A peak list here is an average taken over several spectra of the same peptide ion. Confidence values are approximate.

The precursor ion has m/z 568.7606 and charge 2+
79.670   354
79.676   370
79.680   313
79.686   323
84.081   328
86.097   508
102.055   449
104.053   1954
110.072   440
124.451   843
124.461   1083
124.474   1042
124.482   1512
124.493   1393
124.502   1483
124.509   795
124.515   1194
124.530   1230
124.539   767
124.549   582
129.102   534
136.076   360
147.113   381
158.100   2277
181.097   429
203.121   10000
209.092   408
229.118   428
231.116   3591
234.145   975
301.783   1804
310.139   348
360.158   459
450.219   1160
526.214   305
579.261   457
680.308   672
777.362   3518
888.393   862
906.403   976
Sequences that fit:
1) MVEPTESESK | 0.99
Chemical formula: C46H77N11O20S
Monoisotopic mass: 1135.5067 Da
Bonds covered: 7 of 9
Residues whose order the peaks leave open: M1-V2, S7-E8
Peak labels: {"203.121": "a(2)", "231.116": "b(2)", "777.362": "y(7)", "104.053": "imm(M)", "450.219": "y(4)", "906.403": "y(8)", "234.145": "y(2)", "888.393": "y(8)-H2O", "680.308": "y(6)", "129.102": "y(1)-H2O", "360.158": "b(3)", "579.261": "y(5)", "102.055": "imm(E)", "229.118": "internal VE", "147.113": "y(1)", "84.081": "imm(K-NH3)"}

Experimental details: Source organism: Escherichia coli. Which fragmentation method? HCD.